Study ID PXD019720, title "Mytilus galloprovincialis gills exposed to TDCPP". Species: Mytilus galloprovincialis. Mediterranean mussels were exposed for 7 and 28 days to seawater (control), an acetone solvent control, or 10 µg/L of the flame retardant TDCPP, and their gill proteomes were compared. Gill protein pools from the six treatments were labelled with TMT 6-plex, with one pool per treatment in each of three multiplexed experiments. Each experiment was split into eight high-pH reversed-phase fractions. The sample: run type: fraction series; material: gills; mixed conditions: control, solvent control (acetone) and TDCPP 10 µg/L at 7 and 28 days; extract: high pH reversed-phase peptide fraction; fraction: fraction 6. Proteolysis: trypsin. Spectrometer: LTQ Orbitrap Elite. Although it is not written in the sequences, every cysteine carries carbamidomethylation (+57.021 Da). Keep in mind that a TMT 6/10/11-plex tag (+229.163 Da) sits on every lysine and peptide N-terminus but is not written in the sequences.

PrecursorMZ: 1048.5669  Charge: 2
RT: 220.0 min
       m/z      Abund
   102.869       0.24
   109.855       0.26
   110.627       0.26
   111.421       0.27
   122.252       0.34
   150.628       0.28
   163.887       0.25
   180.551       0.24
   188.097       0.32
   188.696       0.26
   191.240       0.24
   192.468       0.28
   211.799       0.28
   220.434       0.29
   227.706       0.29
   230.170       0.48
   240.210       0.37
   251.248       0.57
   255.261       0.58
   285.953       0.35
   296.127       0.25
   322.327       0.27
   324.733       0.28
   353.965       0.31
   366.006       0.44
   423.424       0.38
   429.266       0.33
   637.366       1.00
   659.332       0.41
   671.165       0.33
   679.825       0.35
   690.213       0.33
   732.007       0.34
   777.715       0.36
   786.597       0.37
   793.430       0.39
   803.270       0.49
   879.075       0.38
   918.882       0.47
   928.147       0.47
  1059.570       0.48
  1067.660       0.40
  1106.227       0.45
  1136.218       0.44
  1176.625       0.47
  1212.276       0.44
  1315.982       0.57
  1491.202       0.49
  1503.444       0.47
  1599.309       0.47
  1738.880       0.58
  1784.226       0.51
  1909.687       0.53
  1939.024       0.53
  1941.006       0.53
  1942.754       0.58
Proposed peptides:
1. QAALDTMVTALDSYVIR, 90%
Modifications: only the fixed ones; Theoretical neutral mass: 2095.1186 Da; Explained intensity: 13%; Bonds covered: 4 of 16; Observed mass: 2095.119 Da
Fragment ions: [(230.170, "intact tag"), (429.266, "b2"), (637.366, "y5"), (1059.570, "b8"), (1738.880, "y16")]